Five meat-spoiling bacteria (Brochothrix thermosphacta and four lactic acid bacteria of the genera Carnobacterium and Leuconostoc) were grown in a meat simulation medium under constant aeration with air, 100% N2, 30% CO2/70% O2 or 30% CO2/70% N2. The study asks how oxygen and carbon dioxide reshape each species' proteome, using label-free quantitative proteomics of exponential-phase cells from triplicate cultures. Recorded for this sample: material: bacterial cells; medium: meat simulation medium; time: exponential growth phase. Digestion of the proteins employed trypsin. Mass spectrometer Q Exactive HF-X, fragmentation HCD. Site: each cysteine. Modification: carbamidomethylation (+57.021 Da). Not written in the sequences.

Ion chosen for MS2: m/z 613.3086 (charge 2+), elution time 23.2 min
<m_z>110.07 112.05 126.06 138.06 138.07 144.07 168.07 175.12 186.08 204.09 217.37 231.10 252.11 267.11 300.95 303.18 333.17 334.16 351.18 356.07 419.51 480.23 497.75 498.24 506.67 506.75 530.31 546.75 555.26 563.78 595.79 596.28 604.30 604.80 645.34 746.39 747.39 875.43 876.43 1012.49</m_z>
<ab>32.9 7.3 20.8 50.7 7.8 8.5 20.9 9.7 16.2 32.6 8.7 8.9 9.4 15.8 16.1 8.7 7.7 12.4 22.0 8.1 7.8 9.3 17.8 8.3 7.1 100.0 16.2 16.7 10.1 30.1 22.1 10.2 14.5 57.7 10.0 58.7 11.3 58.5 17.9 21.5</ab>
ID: VNHETDNIGAR (prob. 0.99)
Modifications: none
Molecular formula: C49H80N18O19
Calculated monoisotopic mass: 1224.5847 Da
Mass error: +14.6 ppm
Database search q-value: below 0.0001
Labelled peaks: 175.12 -> y1, 303.18 -> y3, 530.31 -> y5, 645.34 -> y6, 746.39 -> y7, 875.43 -> y8, 1012.49 -> y9, 506.75 -> y9++, 563.78 -> y10++, 351.18 -> b3, 480.23 -> b4, 497.75 -> y9-H2O++, 498.24 -> y9-NH3++, 555.26 -> y10-NH3++, 333.17 -> b3-H2O, 334.16 -> b3-NH3, 604.80 -> precursor-NH3++, 231.10 -> internal-ET, 252.11 -> internal-NH, 267.11 -> internal-HE, 110.07 -> imm. H